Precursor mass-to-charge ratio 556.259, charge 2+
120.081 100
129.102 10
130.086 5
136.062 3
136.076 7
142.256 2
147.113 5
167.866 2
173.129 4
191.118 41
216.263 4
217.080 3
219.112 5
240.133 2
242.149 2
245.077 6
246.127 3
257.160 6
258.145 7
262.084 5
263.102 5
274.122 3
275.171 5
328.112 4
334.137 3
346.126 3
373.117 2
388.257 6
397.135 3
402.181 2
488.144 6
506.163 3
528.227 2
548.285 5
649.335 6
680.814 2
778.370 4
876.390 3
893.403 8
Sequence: AFDETC[Carbamidomethyl]LQK
Match confidence: almost certain, 99%
Chemical formula: C47H74N12O17S; Bonds covered: 7 of 8; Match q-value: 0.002; Protein: Protein kinase domain-containing protein (PROFUN_01643, A0A2P6NTV1); Measured neutral mass: 1110.503 Da; Order not fixed by the main ion series: A1-F2
Explained peaks: 120.081 is imm(F); 129.102 is y1-H2O+; 130.086 is y1-NH3+; 147.113 is y1+; 191.118 is a2+; 217.080 is int(DE-CO); 219.112 is b2+; 242.149 is int(LQ); 245.077 is int(DE); 246.127 is int(C[Carbamidomethyl]L-CO); 257.160 is y2-H2O+; 258.145 is y2-NH3+; 262.084 is int(TC[Carbamidomethyl]); 263.102 is int(FD); 274.122 is int(C[Carbamidomethyl]L); 275.171 is y2+; 328.112 is int(DET-H2O); 334.137 is b3+; 346.126 is int(DET); 388.257 is y3+; 402.181 is int(C[Carbamidomethyl]LQ); 548.285 is y4+; 649.335 is y5+; 778.370 is y6+; 893.403 is y7+

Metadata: Enzymatic digestion was performed using trypsin. For these measurements the instrument was Q Exactive HF.